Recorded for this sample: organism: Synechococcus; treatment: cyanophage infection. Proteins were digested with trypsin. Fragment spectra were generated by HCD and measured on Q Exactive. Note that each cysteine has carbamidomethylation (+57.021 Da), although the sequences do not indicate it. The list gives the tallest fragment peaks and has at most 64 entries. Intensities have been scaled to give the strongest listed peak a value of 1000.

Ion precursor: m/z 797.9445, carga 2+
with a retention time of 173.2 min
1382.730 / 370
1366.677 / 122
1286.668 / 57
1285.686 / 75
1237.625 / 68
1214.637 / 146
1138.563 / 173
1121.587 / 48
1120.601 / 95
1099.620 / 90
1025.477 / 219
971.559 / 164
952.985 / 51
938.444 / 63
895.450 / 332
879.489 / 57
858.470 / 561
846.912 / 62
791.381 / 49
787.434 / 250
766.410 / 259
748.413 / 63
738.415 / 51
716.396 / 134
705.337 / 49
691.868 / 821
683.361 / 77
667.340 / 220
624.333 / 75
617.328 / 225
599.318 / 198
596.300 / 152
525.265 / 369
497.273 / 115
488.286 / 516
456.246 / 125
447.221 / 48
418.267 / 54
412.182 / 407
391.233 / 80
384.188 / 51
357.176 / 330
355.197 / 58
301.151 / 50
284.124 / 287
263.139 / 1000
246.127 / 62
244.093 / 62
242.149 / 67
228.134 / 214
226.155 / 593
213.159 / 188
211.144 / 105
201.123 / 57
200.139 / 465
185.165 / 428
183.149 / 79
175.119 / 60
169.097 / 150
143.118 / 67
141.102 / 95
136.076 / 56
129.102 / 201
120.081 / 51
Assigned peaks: immonium F (120.081); internal PA-CO (141.102); internal PA (169.097); internal LP-CO (183.149); a2 (185.165); internal LP (211.144); b2 (213.159); internal PK (226.155); internal QI (242.149); internal DQ (244.093); y2 (263.139); internal PAD (284.124); internal EPK (355.197); internal DQI (357.176); y3 (391.233); internal PADQ (412.182); y4 (488.286); internal PADQI (525.265); internal PADQIA (596.300); y5-H2O (599.318); y5 (617.328); b6 (624.333); y13-NH3^2 (683.361); y13^2 (691.868); y6 (716.396); y14^2 (748.413); y7 (787.434); y8 (858.470); b9 (879.489); y9 (971.559); y10 (1099.620); y11 (1214.637); y12 (1285.686); y13 (1382.730)
Peptide candidates:
#1 VLPADQIAAVEPKPF | 99%
Elemental formula: C75H119N17O21; Calculated monoisotopic mass: 1593.8766 Da; Precursor error: -1.4 ppm; Specificity: one end was not made by the enzyme; Stretches of unproven order: P14-F15